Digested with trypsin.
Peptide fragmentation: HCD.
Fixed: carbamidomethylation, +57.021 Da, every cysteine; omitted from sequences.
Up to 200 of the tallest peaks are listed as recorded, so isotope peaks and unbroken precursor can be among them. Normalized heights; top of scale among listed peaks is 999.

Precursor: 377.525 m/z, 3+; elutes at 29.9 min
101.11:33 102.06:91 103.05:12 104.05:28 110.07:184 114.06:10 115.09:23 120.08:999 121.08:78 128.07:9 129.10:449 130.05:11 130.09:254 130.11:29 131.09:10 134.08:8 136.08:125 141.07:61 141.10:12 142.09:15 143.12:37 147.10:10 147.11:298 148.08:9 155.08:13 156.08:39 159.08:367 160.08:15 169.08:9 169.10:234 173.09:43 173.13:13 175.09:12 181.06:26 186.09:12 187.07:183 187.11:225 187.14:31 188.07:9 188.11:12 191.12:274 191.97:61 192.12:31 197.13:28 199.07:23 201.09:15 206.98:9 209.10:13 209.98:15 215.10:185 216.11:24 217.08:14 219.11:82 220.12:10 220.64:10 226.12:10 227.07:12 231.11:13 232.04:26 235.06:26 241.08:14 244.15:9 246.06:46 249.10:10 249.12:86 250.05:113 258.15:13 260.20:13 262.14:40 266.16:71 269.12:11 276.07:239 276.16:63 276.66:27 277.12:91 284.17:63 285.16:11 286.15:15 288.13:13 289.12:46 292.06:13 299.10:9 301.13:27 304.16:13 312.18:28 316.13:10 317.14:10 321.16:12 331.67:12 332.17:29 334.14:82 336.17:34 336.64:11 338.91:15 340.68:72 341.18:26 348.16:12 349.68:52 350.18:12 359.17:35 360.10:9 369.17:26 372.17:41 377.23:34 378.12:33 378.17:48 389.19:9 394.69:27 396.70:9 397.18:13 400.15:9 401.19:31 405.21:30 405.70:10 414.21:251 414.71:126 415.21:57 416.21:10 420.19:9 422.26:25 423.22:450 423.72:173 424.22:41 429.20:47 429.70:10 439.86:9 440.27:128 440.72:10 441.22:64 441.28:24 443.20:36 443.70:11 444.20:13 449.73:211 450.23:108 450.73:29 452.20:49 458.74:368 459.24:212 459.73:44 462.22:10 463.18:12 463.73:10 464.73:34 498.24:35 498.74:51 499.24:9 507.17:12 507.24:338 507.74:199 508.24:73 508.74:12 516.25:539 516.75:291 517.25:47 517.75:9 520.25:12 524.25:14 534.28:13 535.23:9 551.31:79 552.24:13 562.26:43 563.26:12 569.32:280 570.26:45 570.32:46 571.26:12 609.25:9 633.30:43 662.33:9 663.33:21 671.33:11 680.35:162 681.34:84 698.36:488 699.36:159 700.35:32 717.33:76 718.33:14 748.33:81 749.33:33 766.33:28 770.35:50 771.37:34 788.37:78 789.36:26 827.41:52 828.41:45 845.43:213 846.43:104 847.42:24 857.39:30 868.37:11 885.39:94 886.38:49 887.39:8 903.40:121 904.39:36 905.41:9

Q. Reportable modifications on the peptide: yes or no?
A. Negative.

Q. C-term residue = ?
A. Lysine [K].

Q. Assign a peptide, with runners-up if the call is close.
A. VDAFEERHK
How sure: 99%

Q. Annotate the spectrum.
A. 101.11: K immonium; 102.06: E immonium; 110.07: H immonium; 120.08: F immonium; 121.08: F immonium iso1; 129.10: y1-H2O; 130.09: y1-NH3; 130.11: y1-H2O iso1; 131.09: y1-NH3 iso1; 147.11: y1; 159.08: DA-CO internal; 160.08: DA-CO internal iso1; 187.07: DA internal; 187.11: a2; 188.07: DA internal iso1; 188.11: a2 iso1; 191.12: AF-CO internal; 192.12: AF-CO internal iso1; 215.10: b2; 216.11: b2 iso1; 219.11: AF internal; 220.12: AF internal iso1; 220.64: y3++; 249.12: FE-CO internal; 258.15: a3; 266.16: y2-H2O; 276.16: y4-H2O++; 276.66: y4-H2O++ iso1; 277.12: FE internal; 284.17: y2; 285.16: y4++; 286.15: ER internal; 334.14: DAF internal; 340.68: y5-H2O++; 341.18: y5-H2O++ iso1; 348.16: AFE internal; 349.68: y5++; 350.18: y5++ iso1; 414.21: y6-H2O++; 414.71: y6-H2O++ iso1; 422.26: y3-H2O; 423.22: y6++; 423.72: y6++ iso1; 424.22: y6++ iso2; 440.27: y3; 441.28: y3 iso1; 449.73: y7-H2O++; 450.23: y7-H2O++ iso1; 450.73: y7-H2O++ iso2; 458.74: y7++; 459.24: y7++ iso1; 463.18: DAFE internal; 507.24: y8-H2O++; 507.74: y8-H2O++ iso1; 508.24: y8-H2O++ iso2; 508.74: y8-H2O++ iso3; 516.25: y8++; 516.75: y8++ iso1; 517.25: y8++ iso2; 517.75: y8++ iso3; 551.31: y4-H2O; 562.26: FEER internal; 563.26: FEER internal iso1; 569.32: y4; 570.32: y4 iso1; 680.35: y5-H2O; 698.36: y5; 699.36: y5 iso1; 827.41: y6-H2O; 845.43: y6; 846.43: y6 iso1

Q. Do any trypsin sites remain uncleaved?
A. missed=1; after R7.

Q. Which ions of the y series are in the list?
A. y1, y2, y3, y4, y5, y6, y7 and y8.